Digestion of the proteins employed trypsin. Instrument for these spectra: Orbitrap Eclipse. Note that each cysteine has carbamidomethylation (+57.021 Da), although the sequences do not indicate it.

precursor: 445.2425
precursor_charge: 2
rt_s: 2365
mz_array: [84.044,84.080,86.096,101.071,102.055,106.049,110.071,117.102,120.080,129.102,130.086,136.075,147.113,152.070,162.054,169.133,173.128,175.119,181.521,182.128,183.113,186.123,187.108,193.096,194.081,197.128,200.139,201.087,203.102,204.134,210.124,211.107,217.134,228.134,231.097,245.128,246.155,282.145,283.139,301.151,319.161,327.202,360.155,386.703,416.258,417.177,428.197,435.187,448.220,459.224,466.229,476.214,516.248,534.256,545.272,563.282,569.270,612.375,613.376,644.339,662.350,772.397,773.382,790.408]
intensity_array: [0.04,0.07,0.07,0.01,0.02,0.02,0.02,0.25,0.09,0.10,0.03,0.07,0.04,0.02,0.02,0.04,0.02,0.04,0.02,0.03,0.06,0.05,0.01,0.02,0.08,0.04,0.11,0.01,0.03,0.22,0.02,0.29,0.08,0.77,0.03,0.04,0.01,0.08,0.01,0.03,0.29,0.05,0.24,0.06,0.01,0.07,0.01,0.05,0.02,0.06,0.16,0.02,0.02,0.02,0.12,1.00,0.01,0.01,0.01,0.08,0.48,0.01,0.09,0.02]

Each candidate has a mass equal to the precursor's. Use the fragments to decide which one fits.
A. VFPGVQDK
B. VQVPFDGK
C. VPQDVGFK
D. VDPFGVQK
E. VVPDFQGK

Answer: B
Ion matches (b and y): 2 for A, 10 for B, 3 for C, 4 for D and 3 for E.

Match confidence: high
Peaks accounted for: 147.113 = y1, 204.134 = y2, 319.161 = y3, 466.229 = y4, 563.282 = y5, 282.145 = y5++, 662.350 = y6, 790.408 = y7, 228.134 = b2, 327.202 = b3, 129.102 = y1-H2O, 130.086 = y1-NH3, 186.123 = y2-H2O, 187.108 = y2-NH3, 301.151 = y3-H2O, 448.220 = y4-H2O, 545.272 = y5-H2O, 644.339 = y6-H2O, 772.397 = y7-H2O, 773.382 = y7-NH3, 386.703 = y7-H2O++, 210.124 = b2-H2O, 211.107 = b2-NH3, 200.139 = a2, 169.133 = internal VP-CO, 197.128 = internal VP, 217.134 = internal PF-CO, 245.128 = internal PF, 360.155 = internal PFD, 417.177 = internal PFDG, 459.224 = internal VPFD, 84.044 = immonium Q-NH3, 84.080 = immonium K-NH3, 101.071 = immonium Q, 120.080 = immonium F